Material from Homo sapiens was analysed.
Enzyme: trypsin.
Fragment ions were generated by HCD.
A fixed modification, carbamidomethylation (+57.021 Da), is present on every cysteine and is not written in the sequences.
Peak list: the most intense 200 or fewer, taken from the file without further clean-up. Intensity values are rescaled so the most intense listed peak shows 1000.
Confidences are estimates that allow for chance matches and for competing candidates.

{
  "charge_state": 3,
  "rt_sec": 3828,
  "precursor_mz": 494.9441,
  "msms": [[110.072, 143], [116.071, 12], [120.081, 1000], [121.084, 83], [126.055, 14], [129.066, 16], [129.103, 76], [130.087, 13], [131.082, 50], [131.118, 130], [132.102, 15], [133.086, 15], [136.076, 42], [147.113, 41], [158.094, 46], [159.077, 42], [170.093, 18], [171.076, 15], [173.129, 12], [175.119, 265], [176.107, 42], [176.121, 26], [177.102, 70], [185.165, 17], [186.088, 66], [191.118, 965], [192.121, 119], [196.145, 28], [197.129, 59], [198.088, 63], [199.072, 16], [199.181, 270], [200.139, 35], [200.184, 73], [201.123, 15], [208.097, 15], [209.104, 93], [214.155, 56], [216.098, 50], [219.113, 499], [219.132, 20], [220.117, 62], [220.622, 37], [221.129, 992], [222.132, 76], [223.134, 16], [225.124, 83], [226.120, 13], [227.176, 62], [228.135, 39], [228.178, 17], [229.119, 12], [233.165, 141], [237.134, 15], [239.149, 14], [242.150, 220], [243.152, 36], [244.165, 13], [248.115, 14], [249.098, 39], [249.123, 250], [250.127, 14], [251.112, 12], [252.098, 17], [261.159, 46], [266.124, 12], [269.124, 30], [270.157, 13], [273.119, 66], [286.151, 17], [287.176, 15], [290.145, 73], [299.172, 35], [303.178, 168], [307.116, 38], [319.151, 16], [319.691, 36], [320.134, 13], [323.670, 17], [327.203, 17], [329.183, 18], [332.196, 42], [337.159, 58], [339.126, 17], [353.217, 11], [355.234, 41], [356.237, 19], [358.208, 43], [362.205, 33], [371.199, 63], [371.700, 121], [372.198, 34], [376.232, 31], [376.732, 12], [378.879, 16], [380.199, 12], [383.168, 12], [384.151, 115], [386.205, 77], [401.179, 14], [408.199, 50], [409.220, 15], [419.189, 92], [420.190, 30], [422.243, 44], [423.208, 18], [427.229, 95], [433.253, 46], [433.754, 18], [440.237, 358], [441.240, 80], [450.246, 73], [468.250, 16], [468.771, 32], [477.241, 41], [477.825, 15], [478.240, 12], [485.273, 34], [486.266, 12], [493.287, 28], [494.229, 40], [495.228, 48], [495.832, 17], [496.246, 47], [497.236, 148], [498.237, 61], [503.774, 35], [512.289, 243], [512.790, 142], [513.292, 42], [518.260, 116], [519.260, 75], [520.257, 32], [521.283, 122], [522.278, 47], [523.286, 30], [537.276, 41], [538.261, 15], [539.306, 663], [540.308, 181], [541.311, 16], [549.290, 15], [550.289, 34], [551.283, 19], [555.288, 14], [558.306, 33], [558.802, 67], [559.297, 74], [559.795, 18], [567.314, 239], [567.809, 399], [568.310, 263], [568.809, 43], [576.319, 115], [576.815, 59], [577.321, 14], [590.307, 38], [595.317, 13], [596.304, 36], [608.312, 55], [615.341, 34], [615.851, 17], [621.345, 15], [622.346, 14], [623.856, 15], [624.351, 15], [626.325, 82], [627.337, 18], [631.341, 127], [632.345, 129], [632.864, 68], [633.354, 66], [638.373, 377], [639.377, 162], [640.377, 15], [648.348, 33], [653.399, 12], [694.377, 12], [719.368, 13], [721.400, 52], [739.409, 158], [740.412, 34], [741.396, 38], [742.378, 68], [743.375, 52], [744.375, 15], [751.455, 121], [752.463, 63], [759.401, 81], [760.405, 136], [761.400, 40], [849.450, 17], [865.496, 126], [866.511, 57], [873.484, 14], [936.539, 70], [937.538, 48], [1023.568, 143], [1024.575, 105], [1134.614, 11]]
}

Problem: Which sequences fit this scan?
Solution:
#1 AFIQSANLVVHQR | high, 99%

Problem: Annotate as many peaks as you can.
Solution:
120.08 → imm(F)
191.12 → a2
539.31 → y4
219.11 → b2
567.81 → y10-NH3²⁺
638.37 → y5
440.24 → y3
175.12 → y1
568.31 → y10-NH3²⁺ 13C
512.29 → y9²⁺
567.31 → y10-H2O²⁺
242.15 → internal IQ
540.31 → y4 13C
303.18 → y2
639.38 → y5 13C
110.07 → imm(H)
1023.57 → y9
512.79 → y9²⁺ 13C
233.17 → internal FI-CO
865.50 → y7
751.46 → y6
192.12 → a2 13C
576.32 → y10²⁺
1024.58 → y9 13C
121.08 → imm(F) 13C
441.24 → y3 13C
386.21 → internal SANL
936.54 → y8
632.86 → y11²⁺
186.09 → internal AN
273.12 → internal SAN
198.09 → internal QS-H2O
752.46 → y6 13C
220.12 → b2 13C
214.16 → internal IQ-CO
131.08 → internal SA-CO
216.10 → internal QS
937.54 → y8 13C
522.28 → y4-NH3
261.16 → internal FI
433.25 → y7²⁺
158.09 → y1-NH3
422.24 → y11³⁺
568.81 → y10-NH3²⁺ 13C2
513.29 → y9²⁺ 13C2
159.08 → internal SA
332.20 → b3
228.14 → internal NL
220.62 → y3²⁺
319.69 → y5²⁺
243.15 → internal IQ 13C
299.17 → internal ANL
503.77 → y9-NH3²⁺
200.14 → internal NL-CO
468.77 → y8²⁺
376.23 → y6²⁺
523.29 → y4-NH3 13C
176.12 → y1 13C
423.21 → y3-NH3
433.75 → y7²⁺ 13C
329.18 → internal IQS
327.20 → internal NLV
286.15 → y2-NH3
541.31 → y4 13C2
640.38 → y5 13C2
623.86 → y11-H2O²⁺
237.13 → internal VH
621.35 → y5-NH3
401.18 → internal QSAN
270.16 → y4²⁺
266.12 → internal HQ
376.73 → y6²⁺ 13C